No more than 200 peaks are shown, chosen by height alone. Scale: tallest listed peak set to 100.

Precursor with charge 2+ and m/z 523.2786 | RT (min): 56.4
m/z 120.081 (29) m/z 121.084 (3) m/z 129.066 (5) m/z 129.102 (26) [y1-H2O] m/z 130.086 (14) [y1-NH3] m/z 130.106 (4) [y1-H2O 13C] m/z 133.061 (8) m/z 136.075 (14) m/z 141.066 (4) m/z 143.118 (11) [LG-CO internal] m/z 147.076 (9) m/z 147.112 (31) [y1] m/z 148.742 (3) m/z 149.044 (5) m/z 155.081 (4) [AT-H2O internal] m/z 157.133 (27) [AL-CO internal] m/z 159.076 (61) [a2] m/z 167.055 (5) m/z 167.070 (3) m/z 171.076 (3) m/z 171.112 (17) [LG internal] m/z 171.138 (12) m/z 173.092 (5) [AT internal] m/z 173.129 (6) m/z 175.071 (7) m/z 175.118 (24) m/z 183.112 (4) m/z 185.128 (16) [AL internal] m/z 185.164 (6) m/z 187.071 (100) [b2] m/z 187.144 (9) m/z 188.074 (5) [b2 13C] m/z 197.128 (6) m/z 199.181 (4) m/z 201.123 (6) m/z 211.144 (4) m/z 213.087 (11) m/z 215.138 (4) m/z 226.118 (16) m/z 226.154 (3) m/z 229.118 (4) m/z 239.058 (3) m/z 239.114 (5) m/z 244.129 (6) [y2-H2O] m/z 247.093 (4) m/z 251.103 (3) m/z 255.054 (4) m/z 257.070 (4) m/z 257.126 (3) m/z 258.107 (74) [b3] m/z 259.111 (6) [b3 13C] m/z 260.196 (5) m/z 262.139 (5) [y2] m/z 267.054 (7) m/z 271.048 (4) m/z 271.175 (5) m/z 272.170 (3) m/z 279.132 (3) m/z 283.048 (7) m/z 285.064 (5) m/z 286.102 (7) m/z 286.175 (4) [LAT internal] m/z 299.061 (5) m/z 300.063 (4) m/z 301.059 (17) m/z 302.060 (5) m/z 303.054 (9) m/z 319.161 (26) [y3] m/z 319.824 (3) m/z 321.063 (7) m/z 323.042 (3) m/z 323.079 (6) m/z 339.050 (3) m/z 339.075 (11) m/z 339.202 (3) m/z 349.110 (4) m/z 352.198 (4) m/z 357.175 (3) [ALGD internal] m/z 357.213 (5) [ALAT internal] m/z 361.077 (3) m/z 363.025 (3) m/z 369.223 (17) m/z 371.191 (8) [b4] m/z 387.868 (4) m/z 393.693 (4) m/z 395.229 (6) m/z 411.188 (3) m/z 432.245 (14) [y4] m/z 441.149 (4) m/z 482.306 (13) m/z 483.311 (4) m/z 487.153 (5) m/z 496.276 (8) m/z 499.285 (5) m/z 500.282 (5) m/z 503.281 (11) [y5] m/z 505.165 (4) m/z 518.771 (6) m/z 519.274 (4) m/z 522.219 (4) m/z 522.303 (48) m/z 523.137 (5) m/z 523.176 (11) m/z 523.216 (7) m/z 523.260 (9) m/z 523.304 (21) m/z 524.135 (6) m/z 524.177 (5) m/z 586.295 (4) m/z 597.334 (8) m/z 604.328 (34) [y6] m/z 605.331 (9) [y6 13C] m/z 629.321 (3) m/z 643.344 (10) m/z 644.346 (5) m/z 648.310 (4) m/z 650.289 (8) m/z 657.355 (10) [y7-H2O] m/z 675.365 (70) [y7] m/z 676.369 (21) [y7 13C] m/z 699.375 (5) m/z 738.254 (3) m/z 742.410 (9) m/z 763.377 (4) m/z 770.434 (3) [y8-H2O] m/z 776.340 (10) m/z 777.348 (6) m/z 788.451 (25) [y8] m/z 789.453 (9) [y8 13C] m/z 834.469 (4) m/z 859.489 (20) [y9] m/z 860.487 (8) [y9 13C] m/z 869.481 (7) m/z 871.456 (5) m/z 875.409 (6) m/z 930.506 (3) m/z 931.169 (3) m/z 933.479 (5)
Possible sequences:
1. DAALATALGDK (prob. 99%)
Formula: C44H76N12O17; Theoretical neutral mass: 1044.5451 Da; Error: -2.4 ppm; Matched intensity: 50%; Bond coverage: 9 of 10; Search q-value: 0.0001; Precursor neutral mass: 1044.543 Da
Probably co-isolated: SSEVFTTFK, charge 2, m/z 523.26; its peaks: b2 175.071, y3 395.229, y4 496.276, y5 643.344, y6 742.410, y7 871.456

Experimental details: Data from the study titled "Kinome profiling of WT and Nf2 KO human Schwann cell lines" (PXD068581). Species of origin: Homo sapiens. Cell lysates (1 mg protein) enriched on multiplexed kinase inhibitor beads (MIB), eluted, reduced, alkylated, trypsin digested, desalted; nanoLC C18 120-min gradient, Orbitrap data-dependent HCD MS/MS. Sample details: strain: hTERT ipn02.3 2lambda Schwann cell line; material: cultured Schwann cells; genotype: NF2 knockout; clone: NF2 knockout clone 3; medium: DMEM with 10% fetal bovine serum; extract: multiplexed kinase inhibitor bead (MIB) enrichment. Proteins were subjected to digestion with trypsin. Recorded with HCD fragmentation (instrument: Q Exactive HF).